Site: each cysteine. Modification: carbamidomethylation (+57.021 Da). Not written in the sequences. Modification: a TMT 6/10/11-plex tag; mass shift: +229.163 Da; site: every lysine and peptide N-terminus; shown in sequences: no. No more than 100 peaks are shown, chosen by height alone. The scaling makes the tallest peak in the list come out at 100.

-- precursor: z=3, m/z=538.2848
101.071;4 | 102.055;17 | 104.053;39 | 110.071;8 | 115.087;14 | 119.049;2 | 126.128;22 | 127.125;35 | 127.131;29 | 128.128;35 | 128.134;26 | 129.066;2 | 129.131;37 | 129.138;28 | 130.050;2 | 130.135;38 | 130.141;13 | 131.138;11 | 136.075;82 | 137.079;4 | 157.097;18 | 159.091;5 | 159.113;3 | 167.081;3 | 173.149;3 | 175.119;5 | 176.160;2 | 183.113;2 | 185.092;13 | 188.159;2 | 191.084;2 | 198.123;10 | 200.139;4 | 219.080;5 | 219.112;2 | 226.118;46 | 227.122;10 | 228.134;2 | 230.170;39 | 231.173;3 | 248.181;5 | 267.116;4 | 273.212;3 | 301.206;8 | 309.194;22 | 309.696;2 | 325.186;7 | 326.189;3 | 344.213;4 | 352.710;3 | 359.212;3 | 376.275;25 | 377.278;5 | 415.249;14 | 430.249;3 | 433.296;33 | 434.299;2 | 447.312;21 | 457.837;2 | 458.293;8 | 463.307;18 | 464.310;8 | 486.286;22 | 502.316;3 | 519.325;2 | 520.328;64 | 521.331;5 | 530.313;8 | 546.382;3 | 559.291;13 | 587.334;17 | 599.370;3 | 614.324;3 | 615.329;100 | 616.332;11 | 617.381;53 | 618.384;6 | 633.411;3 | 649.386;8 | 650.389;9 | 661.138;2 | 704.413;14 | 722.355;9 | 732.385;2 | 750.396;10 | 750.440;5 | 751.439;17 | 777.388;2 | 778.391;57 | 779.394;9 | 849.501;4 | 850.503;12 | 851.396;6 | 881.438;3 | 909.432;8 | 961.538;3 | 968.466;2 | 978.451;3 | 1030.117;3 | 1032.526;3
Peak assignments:
| m/z | ion |
|---|---|
| 102.055 | immonium E |
| 104.053 | immonium M |
| 126.128 | reporter ion |
| 127.125 | reporter ion |
| 127.131 | reporter ion |
| 128.128 | reporter ion |
| 128.134 | reporter ion |
| 129.131 | reporter ion |
| 129.138 | reporter ion |
| 130.135 | reporter ion |
| 130.141 | reporter ion |
| 131.138 | reporter ion |
| 136.075 | immonium Y |
| 137.079 | immonium Y M+1 |
| 157.097 | int. SP-CO |
| 167.081 | int. SP-H2O |
| 185.092 | int. SP |
| 191.084 | int. MS-CO |
| 219.080 | int. MS |
| 230.170 | intact tag |
| 231.173 | intact tag M+1 |
| 273.212 | a1 |
| 301.206 | b1 |
| 309.194 | y4^2+ |
| 309.696 | y4^2+ M+1 |
| 352.710 | y5^2+ |
| 376.275 | y1 |
| 377.278 | y1 M+1 |
| 415.249 | b2 |
| 433.296 | y2 |
| 434.299 | y2 M+1 |
| 458.293 | a3 |
| 486.286 | b3 |
| 502.316 | y3-H2O |
| 520.328 | y3 |
| 521.331 | y3 M+1 |
| 587.334 | a4 |
| 599.370 | y4-H2O |
| 615.329 | b4 |
| 616.332 | b4 M+1 |
| 617.381 | y4 |
| 618.384 | y4 M+1 |
| 704.413 | y5 |
| 750.396 | a5 |
| 778.391 | b5 |
| 779.394 | b5 M+1 |
| 881.438 | a6 |
| 909.432 | b6 |
| 978.451 | b7-H2O |
Match: ANAEYMSPSGK, 99%
Modified residues: only the fixed ones
Elemental formula: C64[13C]8H115N15[15N]2O22S
Calculated mass: 1611.8332 Da
Intensity explained: 76%
Cleavages seen: 10 of 10
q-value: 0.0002
Taxon: Mus musculus

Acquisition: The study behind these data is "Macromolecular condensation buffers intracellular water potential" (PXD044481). Taxon: Mus musculus. Primary mouse lung fibroblasts were adapted for two weeks to different temperatures and medium osmolarities to study proteome and phosphoproteome adaptation to changes in water potential. Ten samples (five conditions in duplicate) were TMT-labelled, pooled and fractionated. enzyme=trypsin. Tandem mass spectra were obtained on Q Exactive by means of HCD fragmentation.